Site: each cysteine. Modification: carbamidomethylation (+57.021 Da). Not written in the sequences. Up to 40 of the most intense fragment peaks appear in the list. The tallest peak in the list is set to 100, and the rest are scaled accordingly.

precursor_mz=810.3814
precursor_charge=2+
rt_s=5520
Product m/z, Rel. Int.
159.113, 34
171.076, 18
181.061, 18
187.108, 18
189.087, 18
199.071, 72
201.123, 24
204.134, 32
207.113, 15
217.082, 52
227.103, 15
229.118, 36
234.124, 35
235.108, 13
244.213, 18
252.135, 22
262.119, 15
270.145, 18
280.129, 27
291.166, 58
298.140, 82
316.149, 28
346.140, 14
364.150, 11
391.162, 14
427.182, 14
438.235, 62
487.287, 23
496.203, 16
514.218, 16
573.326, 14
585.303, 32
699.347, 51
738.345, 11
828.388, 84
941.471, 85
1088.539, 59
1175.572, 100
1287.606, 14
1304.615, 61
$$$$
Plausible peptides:
1. ESVESFIENFFSGK [0.99]
Mods: none | Elemental formula: C74H106N16O25 | Error: -2.0 ppm | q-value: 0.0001 | Organism: Entamoeba histolytica | Observed mass: 1618.748 Da
Ions assigned:
1175.57 → y10
941.47 → y8
828.39 → y7
298.14 → b3-18
199.07 → b2-18
438.24 → y4
1304.62 → y11
1088.54 → y9
291.17 → y3
217.08 → b2
699.35 → y6
229.12 → internal VE
234.12 → internal NF-28
585.30 → y5
204.13 → y2
316.15 → b3
201.12 → internal VE-28
189.09 → a2
187.11 → y2-17
514.22 → b5-18
207.11 → internal SF-28
262.12 → internal NF
427.18 → b4-18
391.16 → internal ENF
346.14 → internal ESF-18
235.11 → internal SF
364.15 → internal ESF

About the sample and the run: Sample origin: Entamoeba histolytica HM-1:IMSS. Conditions of this sample: strain: HM-1:IMSS; material: trophozoites; genotype: empty vector (pEhEx-HA mock); treatment: DSP crosslinking; medium: BIS medium; extract: anti-HA co-immunoprecipitation eluate. The enzyme used for digestion was trypsin. Instrument: Orbitrap Fusion Lumos.